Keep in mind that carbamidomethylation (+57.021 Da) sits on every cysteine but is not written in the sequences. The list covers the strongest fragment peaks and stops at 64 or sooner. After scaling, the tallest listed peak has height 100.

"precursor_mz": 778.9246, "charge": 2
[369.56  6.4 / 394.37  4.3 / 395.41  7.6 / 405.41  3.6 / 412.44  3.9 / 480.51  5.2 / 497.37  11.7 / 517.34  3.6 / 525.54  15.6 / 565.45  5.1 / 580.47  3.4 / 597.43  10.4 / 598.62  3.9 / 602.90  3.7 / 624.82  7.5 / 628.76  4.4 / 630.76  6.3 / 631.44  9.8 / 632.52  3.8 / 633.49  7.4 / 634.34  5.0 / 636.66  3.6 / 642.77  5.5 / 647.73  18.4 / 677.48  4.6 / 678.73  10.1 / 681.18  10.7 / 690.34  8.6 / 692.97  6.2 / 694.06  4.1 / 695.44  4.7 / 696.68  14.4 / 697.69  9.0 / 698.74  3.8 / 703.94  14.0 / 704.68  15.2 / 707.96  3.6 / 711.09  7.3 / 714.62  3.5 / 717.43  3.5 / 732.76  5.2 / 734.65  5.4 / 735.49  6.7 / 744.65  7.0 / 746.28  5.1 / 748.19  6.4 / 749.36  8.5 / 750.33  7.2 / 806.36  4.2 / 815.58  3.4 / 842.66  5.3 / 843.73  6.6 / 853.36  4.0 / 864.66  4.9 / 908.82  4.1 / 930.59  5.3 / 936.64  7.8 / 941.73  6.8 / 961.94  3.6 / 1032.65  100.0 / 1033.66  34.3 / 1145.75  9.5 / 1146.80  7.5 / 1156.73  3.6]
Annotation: {"678.73": "y6", "749.36": "y7 +A", "864.66": "y8 +D", "1032.65": "y10 +PA", "1145.75": "y11 +L", "412.44": "b4", "525.54": "b5 +L", "936.64": "b10", "394.37": "b4-H2O", "395.41": "b4-NH3", "497.37": "a5", "1033.66": "y10 isotope"}
Sequence: LGIQLPADAGS(fo)IFAR
P(correct): 85%
Mods: formylation on S11; Molecular formula: C70H113N19O21; Precursor mass error: -0.8 ppm; Share of listed intensity explained: 40%; Bond coverage: 6 of 14; Precursor neutral mass: 1555.835 Da

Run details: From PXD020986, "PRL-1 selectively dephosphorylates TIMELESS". The sample was sourced from Drosophila melanogaster. Sample details: strain: S2; material: cells, immunoprecipitated gel band. Enzyme used for proteolysis: trypsin. Peptides were fragmented with CID and the spectra were recorded on LTQ Orbitrap Elite. Fragment tolerance: 0.5 m/z.